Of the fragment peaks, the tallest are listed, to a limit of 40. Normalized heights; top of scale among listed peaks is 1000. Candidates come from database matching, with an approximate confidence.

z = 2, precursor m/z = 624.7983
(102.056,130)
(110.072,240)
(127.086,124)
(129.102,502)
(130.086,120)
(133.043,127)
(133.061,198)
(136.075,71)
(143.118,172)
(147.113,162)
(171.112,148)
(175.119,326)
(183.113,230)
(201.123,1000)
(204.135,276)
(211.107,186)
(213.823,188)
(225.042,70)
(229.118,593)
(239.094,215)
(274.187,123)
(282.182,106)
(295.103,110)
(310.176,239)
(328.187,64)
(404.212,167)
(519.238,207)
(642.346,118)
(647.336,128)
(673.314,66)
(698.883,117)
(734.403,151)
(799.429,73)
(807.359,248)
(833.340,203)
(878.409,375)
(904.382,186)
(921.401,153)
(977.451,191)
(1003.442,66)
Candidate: unidentified
Measured neutral mass: 1247.582 Da

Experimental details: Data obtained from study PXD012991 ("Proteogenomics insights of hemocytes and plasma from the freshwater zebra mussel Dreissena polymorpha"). The sample under study is from Dreissena polymorpha. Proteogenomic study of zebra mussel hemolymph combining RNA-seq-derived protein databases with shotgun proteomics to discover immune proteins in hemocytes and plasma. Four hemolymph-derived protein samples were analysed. Digestion was done with trypsin. MS instrument: Q Exactive.